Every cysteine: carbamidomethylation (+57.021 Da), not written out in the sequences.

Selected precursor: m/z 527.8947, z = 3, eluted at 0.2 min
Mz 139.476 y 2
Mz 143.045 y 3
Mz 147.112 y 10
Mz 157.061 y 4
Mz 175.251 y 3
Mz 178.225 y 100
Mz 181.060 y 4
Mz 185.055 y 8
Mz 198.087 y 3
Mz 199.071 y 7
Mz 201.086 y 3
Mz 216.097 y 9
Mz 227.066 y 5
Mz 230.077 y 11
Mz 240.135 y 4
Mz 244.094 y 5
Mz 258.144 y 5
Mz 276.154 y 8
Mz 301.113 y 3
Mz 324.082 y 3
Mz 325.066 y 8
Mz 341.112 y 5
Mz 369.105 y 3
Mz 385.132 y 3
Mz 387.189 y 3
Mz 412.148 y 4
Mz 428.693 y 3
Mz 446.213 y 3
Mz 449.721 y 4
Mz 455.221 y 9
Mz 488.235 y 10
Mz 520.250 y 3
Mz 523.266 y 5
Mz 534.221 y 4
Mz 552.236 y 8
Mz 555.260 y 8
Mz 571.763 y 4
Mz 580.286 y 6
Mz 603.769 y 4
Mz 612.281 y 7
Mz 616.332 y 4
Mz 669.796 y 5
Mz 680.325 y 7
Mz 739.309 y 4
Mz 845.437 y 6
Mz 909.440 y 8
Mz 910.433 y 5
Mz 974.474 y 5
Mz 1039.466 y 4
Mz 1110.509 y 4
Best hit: NEDNAETQKM(ox)EEK (0.99)
Mods: oxidation on M10
Calculated mass: 1580.6624 Da
Precursor mass error: -0.1 ppm
Share of listed intensity explained: 42%
Bond coverage: 8 of 12
Neutral mass: 1580.662 Da
Order taken from the database: N1-E2, A5-E6, T7-Q8, M10-E11
Peak identities:
m/z 147.11: y1
m/z 488.24: y4-CH4SO
m/z 455.22: y7^2+
m/z 216.10: a2
m/z 276.15: y2
m/z 909.44: y7
m/z 555.26: y9^2+
m/z 552.24: y4
m/z 612.28: y10^2+
m/z 680.33: y5
m/z 580.29: y10-CH4SO^2+
m/z 845.44: y7-CH4SO
m/z 974.47: y8-CH4SO
m/z 227.07: b2-NH3
m/z 669.80: y11^2+
m/z 258.14: y2-H2O
m/z 244.09: b2
m/z 341.11: b3-H2O
m/z 534.22: y4-H2O
m/z 603.77: y10-NH3^2+
m/z 616.33: y5-CH4SO
m/z 387.19: y3-H2O
m/z 446.21: y7-H2O^2+
m/z 301.11: internal-DNA

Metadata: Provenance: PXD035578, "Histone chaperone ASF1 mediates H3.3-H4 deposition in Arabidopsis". Species of origin: Arabidopsis thaliana. Sample details: strain: Col-0; method: IP-MS, 140 min gradient, Orbitrap. The digestion used trypsin. Peptide fragmentation: HCD.